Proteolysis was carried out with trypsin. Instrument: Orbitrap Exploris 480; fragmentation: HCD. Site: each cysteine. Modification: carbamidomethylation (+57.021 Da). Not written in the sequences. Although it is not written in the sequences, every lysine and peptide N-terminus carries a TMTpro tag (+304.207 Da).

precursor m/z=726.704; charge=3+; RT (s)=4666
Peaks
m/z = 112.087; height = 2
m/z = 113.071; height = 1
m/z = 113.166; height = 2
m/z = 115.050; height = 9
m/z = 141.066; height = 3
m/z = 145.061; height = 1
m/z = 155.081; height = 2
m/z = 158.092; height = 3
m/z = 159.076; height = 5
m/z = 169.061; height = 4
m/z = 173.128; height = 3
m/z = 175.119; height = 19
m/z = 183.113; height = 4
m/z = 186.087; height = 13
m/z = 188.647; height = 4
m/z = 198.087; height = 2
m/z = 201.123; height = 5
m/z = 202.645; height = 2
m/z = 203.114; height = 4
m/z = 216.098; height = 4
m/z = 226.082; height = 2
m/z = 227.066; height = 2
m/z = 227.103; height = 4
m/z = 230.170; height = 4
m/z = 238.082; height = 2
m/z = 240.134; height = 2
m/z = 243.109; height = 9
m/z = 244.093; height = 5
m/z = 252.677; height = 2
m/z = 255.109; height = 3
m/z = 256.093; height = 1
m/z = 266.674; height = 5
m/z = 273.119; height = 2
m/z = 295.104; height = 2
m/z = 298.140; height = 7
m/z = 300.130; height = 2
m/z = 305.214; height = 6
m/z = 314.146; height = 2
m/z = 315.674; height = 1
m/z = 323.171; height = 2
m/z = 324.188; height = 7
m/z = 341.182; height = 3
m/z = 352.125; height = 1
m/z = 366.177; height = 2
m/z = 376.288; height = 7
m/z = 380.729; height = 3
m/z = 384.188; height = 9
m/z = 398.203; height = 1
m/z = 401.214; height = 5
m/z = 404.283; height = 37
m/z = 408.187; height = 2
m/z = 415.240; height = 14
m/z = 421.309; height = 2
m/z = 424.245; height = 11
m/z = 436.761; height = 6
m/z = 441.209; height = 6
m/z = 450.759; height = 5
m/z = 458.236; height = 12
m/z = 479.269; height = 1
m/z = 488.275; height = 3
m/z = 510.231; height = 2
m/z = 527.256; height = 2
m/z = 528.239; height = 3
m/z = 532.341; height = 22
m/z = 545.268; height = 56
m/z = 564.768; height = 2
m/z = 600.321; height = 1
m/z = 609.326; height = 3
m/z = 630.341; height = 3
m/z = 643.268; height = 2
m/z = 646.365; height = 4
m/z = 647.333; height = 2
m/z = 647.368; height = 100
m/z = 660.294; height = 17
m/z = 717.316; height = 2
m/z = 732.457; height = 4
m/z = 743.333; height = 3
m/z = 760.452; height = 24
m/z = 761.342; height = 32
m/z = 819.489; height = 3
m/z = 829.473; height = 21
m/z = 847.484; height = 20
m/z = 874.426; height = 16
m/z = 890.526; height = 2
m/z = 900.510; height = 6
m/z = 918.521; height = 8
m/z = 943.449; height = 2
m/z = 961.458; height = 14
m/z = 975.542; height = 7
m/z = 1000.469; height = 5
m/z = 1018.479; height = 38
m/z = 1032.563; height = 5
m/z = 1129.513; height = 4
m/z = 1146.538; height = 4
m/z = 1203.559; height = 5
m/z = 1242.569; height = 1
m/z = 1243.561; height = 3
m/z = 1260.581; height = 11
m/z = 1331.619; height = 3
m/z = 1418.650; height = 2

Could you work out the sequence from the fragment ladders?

The precursor has m/z 726.704 and charge 3+, which gives a neutral mass of 2177.090 Da.

y ladder as read from the C-terminus, with water plus a proton (19.018) as the base:
y1 175.119: +156.101 = R
y3 401.214: +226.095 = a gap that could be E + P
y4 458.236: +57.022 = G
y5 545.268: +87.032 = S
y6 660.294: +115.026 = D
y7 761.342: +101.048 = T
y8 874.426: +113.084 = L/I
y9 961.458: +87.032 = S
y10 1018.479: +57.021 = G
y11 1146.538: +128.059 = Q
y12 1203.559: +57.021 = G
y13 1260.581: +57.022 = G
y14 1331.619: +71.038 = A
y15 1418.650: +87.031 = S
The last y ion falls 759.45 short of MH+, which corresponds to an unresolved gap

b-ion ladder, read starting at the N-terminus, from a single proton (1.007):
b1 404.283: +403.276 = V with the terminal +304.21
b2 532.341: +128.058 = Q
b3 647.368: +115.027 = D
b4 760.452: +113.084 = L/I
b5 847.484: +87.032 = S
b6 918.521: +71.037 = A
b7 975.542: +57.021 = G
b8 1032.563: +57.021 = G

Putting the steps together: VQDLSAGGQGSLTDSG[226.095 Da]R. This is not a full sequence. I and L are not distinguished.

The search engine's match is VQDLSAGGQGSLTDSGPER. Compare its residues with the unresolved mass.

226.095 Da is PE, whose residues add up to 226.095.
Whole peptide: calculated 2177.088 Da, measured 2177.090.

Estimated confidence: 99%
Assignments:
112.087: immonium R-NH3
115.050: internal GG
141.066: internal SA-H2O
145.061: internal GS
155.081: internal GP
158.092: y1-NH3
159.076: internal SA
173.128: internal LS-CO
175.119: y1
183.113: internal LS-H2O
186.087: internal GQ
198.087: internal SAG-H2O
201.123: internal LS
216.098: internal SAG
227.103: internal PE
243.109: internal GGQ
244.093: internal QD
255.109: internal QGS-H2O
273.119: internal QGS
300.130: internal GGQG
305.214: whole tag
314.146: internal AGGQ
376.288: a1
384.188: y3-NH3
401.214: y3
404.283: b1
441.209: y4-NH3
458.236: y4
527.256: y5-H2O
528.239: y5-NH3
532.341: b2
545.268: y5
564.768: y11-H2O²⁺
630.341: b3-NH3
643.268: y6-NH3
647.368: b3
660.294: y6
732.457: a4
743.333: y7-H2O
760.452: b4
761.342: y7
819.489: a5
829.473: b5-H2O
847.484: b5
874.426: y8
890.526: a6
900.510: b6-H2O
918.521: b6
943.449: y9-H2O
961.458: y9
975.542: b7
1000.469: y10-H2O
1018.479: y10
1032.563: b8
1129.513: y11-NH3
1146.538: y11
1203.559: y12
1242.569: y13-H2O
1243.561: y13-NH3
1260.581: y13
1331.619: y14
1418.650: y15